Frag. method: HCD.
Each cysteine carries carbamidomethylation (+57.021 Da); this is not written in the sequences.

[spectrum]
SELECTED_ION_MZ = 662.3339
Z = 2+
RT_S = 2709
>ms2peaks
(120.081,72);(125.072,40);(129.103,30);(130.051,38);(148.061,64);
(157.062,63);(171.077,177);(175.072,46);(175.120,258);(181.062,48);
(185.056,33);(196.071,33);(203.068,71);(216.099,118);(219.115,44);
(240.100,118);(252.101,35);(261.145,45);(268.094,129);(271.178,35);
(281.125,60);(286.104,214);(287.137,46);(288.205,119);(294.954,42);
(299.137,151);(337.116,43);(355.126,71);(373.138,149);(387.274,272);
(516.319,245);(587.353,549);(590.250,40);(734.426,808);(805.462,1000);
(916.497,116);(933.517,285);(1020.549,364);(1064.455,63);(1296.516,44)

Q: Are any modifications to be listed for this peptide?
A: Yes. To be listed: deamidation on N1.

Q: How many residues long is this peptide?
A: Residue count: 12.

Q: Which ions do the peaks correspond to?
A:
120.081,Imm-F
175.072,a2
175.120,y1
185.056,b2-H2O
203.068,b2
216.099,internal-SQ
219.115,internal-AF
271.178,y2-NH3
286.104,b3-H2O
287.137,internal-SQA
288.205,y2
373.138,b4-H2O
387.274,y3
516.319,y4
587.353,y5
590.250,b6
734.426,y6
805.462,y7
916.497,y8-NH3
933.517,y8
1020.549,y9

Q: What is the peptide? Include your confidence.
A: N(deam)STSQAFAEVLR
Chance of being right: 99%

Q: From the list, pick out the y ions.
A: y1, y2, y3, y4, y5, y6, y7, y8 and y9.

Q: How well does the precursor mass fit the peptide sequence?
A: Theoretical m/z = 662.3306, thus error = +5.0 ppm.